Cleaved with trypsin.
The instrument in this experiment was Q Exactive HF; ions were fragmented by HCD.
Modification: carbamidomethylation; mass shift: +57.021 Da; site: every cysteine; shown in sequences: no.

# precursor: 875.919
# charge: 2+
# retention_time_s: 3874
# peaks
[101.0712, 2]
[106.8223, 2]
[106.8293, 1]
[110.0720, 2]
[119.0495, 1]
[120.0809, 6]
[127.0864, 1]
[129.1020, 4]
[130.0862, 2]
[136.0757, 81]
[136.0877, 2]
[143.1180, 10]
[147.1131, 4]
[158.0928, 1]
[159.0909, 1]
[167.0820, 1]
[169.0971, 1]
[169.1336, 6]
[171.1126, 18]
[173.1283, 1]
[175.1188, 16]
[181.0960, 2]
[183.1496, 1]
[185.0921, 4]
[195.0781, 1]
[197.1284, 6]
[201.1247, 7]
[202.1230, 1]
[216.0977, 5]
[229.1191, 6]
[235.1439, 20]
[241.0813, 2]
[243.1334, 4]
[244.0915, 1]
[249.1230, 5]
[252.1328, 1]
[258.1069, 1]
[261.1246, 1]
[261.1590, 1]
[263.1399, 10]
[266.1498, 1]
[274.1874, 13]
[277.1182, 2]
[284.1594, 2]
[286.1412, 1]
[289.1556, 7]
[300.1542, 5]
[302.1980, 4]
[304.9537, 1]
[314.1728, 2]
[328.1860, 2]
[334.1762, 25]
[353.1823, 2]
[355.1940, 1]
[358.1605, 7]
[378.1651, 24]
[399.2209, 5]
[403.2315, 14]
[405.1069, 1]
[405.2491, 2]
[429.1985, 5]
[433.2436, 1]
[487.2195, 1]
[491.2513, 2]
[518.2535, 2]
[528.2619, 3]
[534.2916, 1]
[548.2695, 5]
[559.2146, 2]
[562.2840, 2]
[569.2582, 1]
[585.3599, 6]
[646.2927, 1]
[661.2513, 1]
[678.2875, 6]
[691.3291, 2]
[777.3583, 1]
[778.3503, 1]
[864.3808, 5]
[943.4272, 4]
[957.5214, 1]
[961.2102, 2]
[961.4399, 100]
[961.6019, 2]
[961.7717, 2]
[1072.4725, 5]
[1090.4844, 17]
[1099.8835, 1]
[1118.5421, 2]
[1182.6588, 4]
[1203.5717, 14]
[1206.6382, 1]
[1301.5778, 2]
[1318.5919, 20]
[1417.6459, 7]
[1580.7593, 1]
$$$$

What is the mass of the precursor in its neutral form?
1749.823 Da = 2 × (m/z − 1.00728).

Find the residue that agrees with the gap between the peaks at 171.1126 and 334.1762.
The gap equals 163.0636 and corresponds to tyrosine (Y), which has a residue mass of 163.0633.

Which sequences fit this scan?
AVYVDLEPSVCDEVR
Confidence: very high, 99%
Not ruled out: none found

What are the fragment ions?
136.0757 → imm Y
143.1180 → a2
158.0928 → y1-NH3
167.0820 → internal-PS-H2O
171.1126 → b2
175.1188 → y1
185.0921 → internal-PS
201.1247 → internal-DL-CO
229.1191 → internal-DL
235.1439 → internal-VY-CO
243.1334 → internal-LE
263.1399 → internal-VY
266.1498 → internal-PSV-H2O
274.1874 → y2
284.1594 → internal-PSV
328.1860 → internal-VDL
334.1762 → b3
358.1605 → internal-DLE
378.1651 → internal-YVD
403.2315 → y3
405.1069 → internal-CDE
405.2491 → a4
433.2436 → b4
491.2513 → internal-YVDL
518.2535 → y4
548.2695 → b5
559.2146 → internal-PSVCD
678.2875 → y5
777.3583 → y6
864.3808 → y7
943.4272 → y8-H2O
961.4399 → y8
1072.4725 → y9-H2O
1090.4844 → y9
1203.5717 → y10
1301.5778 → y11-NH3
1318.5919 → y11

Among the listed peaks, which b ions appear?
b2, b3, b4 and b5.

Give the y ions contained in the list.
y1, y2, y3, y4, y5, y6, y7, y8, y9, y10 and y11.

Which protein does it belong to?
Tubulin alpha chain (Q5G916), residues 65 to 79.